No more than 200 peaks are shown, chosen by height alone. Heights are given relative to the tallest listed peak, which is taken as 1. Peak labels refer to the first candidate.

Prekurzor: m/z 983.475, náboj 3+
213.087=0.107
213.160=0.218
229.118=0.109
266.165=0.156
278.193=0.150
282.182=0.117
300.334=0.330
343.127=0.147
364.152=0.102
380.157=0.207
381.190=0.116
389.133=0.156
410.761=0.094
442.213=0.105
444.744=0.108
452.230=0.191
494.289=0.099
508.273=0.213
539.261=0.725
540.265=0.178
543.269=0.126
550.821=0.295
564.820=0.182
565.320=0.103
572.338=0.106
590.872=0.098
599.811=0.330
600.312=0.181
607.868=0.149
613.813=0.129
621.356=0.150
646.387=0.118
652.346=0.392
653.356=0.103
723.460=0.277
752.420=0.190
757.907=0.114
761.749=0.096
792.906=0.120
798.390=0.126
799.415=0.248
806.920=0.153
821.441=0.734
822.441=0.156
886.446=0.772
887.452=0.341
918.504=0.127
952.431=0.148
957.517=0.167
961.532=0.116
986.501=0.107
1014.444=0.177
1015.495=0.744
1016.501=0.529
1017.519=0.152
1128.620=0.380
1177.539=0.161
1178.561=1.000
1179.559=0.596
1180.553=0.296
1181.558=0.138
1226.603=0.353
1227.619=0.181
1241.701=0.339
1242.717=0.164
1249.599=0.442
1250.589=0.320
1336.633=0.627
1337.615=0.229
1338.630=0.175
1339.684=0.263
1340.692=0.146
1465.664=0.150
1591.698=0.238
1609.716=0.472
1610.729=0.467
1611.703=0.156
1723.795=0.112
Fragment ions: y10 = 1178.561; y8 = 886.446; y9 = 1015.495; b7-H3PO4 = 821.441; y5 = 539.261; y12 = 1336.633; y10 13C = 1179.559; y9 13C = 1016.501; y15 = 1609.716; y15 13C = 1610.729; y11 = 1249.599; y6 = 652.346; b10-H3PO4 = 1128.620; b10 = 1226.603; y8 13C = 887.452; b11-H3PO4 = 1241.701; y10 13C2 = 1180.553; b11 = 1339.684; y7 = 799.415; y15-H2O = 1591.698; b2 = 213.160; b9-H3PO4++ = 508.273; b3 = 380.157; y4 = 452.230; b6 = 752.420; b10-H3PO4++ = 564.820; S(ph)PLR(+6) internal = 540.265; b7-H3PO4 13C = 822.441; y2 = 266.165; SADD internal = 389.133; b11-H3PO4++ = 621.356; y13 = 1465.664; b11 13C = 1340.692; y10 13C3 = 1181.558; b10++ = 613.813; b8-H3PO4 = 918.504; b14-NH3++ = 798.390; b3-H3PO4 = 282.182; y3 = 381.190; b14-H3PO4++ = 757.907; y6 13C = 653.356; b10-H3PO4++ 13C = 565.320; AYE internal = 364.152
Putative IDs:
1. VLS(ph)PLR(+6)S(ph)PPLIGSESAYESFLSADDK(+4) (0.99)
Modifications: phosphorylation on S3, a heavy SILAC label on R6, phosphorylation on S7 and a SILAC label on K26
Calculated monoisotopic mass: 2947.3902 Da
Bonds covered: 17 of 25
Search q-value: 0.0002
Protein match: Microtubule-associated protein 1B (MAP1B, P46821)
Protein positions: 1394-1419
Taxon: Homo sapiens
Residues the ladder does not order: V1-L2, P4-R6, S7-L10, G12-S13, D25-K26

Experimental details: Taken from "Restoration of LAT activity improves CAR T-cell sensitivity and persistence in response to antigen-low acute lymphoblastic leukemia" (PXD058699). The material is from Homo sapiens. Experimental condition: strain: Jurkat (CD22BBz CAR clone) co-incubated with NALM6; material: cells; time: 15 min co-incubation; extract: phosphopeptides (TiO2 and Fe-NTA enrichment); fraction: high pH fraction 11. The digest was prepared with trypsin. Instrument: Q Exactive HF-X; fragmentation: HCD.